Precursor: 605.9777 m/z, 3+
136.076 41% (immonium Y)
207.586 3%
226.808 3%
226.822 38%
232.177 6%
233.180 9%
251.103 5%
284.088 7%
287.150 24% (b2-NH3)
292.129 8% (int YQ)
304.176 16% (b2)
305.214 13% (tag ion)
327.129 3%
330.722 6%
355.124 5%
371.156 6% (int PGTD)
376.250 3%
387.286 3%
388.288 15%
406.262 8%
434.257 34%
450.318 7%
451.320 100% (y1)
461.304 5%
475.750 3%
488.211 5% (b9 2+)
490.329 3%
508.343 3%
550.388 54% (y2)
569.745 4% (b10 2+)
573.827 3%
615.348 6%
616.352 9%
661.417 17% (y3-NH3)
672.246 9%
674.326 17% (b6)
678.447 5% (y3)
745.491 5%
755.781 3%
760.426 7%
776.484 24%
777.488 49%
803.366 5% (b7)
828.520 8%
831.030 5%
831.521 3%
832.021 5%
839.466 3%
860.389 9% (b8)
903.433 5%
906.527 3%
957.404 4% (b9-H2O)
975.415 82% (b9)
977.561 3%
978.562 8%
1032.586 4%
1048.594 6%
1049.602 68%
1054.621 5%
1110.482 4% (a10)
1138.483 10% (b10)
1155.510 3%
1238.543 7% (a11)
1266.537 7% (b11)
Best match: FRPGTDEGDYQVK[TMTpro] (99%)
Molecular formula: C74[13C]7H123N19[15N]2O26
Calculated monoisotopic mass: 1814.9124 Da
Mass error: -0.6 ppm
Precursor neutral mass: 1814.911 Da

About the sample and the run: Proteins were subjected to digestion with trypsin. The instrument used was Orbitrap Fusion Lumos.